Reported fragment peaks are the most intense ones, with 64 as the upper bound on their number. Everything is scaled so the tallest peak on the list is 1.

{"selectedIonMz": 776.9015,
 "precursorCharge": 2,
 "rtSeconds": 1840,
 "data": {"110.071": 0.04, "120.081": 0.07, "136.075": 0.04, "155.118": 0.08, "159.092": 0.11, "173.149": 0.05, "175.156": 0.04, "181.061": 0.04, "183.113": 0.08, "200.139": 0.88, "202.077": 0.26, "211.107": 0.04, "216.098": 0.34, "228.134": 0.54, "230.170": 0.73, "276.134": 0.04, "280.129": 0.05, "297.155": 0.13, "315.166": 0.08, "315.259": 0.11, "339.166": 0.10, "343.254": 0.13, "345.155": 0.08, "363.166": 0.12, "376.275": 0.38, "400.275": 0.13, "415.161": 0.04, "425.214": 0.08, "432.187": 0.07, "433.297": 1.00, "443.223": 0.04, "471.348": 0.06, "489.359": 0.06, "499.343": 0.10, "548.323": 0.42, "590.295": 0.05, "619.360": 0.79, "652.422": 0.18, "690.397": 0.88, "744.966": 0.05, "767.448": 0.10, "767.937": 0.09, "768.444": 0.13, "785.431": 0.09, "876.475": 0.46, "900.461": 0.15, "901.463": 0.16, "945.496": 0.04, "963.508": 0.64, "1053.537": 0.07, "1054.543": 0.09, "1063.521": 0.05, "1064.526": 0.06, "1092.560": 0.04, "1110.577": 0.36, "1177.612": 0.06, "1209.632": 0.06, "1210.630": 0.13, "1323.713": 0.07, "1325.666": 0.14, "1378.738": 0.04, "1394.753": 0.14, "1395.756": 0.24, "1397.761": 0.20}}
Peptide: NISQFSWAADGK[TMT6plex]
Posterior probability: 99%
From protein: S9 family peptidase (EU348_13910, A0A411DPE0)
Ions assigned: 120.081 -> imm. F, 159.092 -> imm. W, 200.139 -> a2, 211.107 -> b2-NH3, 216.098 -> int(SQ), 228.134 -> b2, 230.170 -> cleaved tag, 276.134 -> int(QF), 297.155 -> b3-H2O, 315.166 -> b3, 345.155 -> int(SWA), 363.166 -> int(SQF), 376.275 -> y1, 425.214 -> b4-H2O, 433.297 -> y2, 443.223 -> b4, 548.323 -> y3, 590.295 -> b5, 619.360 -> y4, 690.397 -> y5, 876.475 -> y6, 945.496 -> y7-H2O, 963.508 -> y7, 1092.560 -> y8-H2O, 1110.577 -> y8, 1325.666 -> y10

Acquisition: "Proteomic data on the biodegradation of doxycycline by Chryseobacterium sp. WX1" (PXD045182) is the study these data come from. Origin (species): Chryseobacterium sp. P567. Cells lysed in 8 M urea/1% SDS with sonication, BCA quantified, reduced, alkylated, digested; peptides TMT-labelled, pooled, fractionated by high-pH C18 UPLC; fractions analysed on Orbitrap Exploris 480. Conditions of this sample: strain: WX1; material: cells; time: 24 h; medium: doxycycline degradation medium. Protease used: trypsin. Recorded with HCD fragmentation (instrument: Orbitrap Exploris 480).